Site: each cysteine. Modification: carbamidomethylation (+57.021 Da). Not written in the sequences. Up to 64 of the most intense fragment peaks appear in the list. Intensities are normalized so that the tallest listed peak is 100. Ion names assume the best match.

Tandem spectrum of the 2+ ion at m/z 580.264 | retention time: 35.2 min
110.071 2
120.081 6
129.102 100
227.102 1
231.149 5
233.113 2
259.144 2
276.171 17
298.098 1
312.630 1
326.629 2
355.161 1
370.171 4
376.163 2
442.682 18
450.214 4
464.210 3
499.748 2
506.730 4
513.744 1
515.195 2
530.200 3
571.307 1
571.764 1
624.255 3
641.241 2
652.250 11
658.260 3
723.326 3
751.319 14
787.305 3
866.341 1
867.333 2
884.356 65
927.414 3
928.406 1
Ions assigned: 233.11 y2, 370.17 y3, 530.20 y4, 658.26 y5, 787.31 y6, 884.36 y7, 442.68 y7++, 506.73 y8++, 276.17 b2, 927.41 b7, 464.21 b7++, 513.74 b8++, 641.24 y5-NH3, 866.34 y7-H2O, 867.33 y7-NH3, 259.14 b2-NH3, 227.10 internal PE, 298.10 internal CH, 355.16 internal PEQ, 515.20 internal PEQC, 652.25 internal PEQCH, 751.32 internal PEQCHV, 110.07 H immonium, 120.08 F immonium
Sequences that fit:
#1 FKPEQCHVD - 99%
Modifications: only the fixed ones
Calculated mass: 1158.5128 Da
Bond coverage: 8 of 8
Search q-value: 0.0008
Observed mass: 1158.513 Da
Peptide ends: one end was not made by the enzyme
Order not shown by the fragments: none

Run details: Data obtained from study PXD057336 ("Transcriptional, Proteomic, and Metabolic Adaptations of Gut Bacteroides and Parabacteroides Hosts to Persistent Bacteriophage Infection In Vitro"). Protein cleavage by trypsin. Fragmentation was carried out by HCD, with Orbitrap Exploris 480 as the instrument.